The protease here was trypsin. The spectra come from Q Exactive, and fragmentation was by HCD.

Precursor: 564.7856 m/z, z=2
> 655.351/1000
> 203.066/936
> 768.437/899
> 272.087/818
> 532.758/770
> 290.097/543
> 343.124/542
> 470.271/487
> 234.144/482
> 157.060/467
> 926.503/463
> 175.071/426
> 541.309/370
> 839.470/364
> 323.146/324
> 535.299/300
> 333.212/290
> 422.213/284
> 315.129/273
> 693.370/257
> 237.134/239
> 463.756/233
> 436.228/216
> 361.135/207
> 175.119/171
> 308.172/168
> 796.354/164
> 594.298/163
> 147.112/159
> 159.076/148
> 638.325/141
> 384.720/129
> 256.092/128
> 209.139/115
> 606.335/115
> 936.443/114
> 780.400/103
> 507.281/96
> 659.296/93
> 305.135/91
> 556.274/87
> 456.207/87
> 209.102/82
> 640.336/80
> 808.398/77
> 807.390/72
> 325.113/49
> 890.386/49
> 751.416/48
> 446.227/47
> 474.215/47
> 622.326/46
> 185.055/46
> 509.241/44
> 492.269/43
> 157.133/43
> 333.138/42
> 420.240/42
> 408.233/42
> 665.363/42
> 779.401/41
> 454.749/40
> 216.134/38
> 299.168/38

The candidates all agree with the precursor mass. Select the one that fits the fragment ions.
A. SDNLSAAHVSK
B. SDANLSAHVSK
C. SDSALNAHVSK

Pick C, SDSALNAHVSK. Matched fragment ions of the b and y series: 10 for A, 10 for B and 18 for C.

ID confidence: very strong, 99%
Annotated peaks: y1 +K = 147.112 | y2 +S = 234.144 | y3 +V = 333.212 | y4 +H = 470.271 | y5 +A = 541.309 | y6 +N = 655.351 | y7 +L = 768.437 | y7^2 = 384.720 | y8 +A = 839.470 | y8^2 = 420.240 | y9 +S = 926.503 | y9^2 = 463.756 | b2 +SD = 203.066 | b3 +S = 290.097 | b4 +A = 361.135 | b5 +L = 474.215 | b7 +NA = 659.296 | b8 +H = 796.354 | y2-H2O = 216.134 | y6-NH3 = 638.325 | y9-H2O^2 = 454.749 | b2-H2O = 185.055 | b3-H2O = 272.087 | b4-H2O = 343.124 | b5-H2O = 456.207 | a2 = 175.071 | a4 = 333.138 | prec-NH3^2 = 556.274 | int SA = 159.076 | int AH = 209.102 | int HV-CO = 209.139 | int HV = 237.134 | int ALN = 299.168 | int AHV = 308.172 | int NAH = 323.146 | int NAHV = 422.213 | int LNAH = 436.228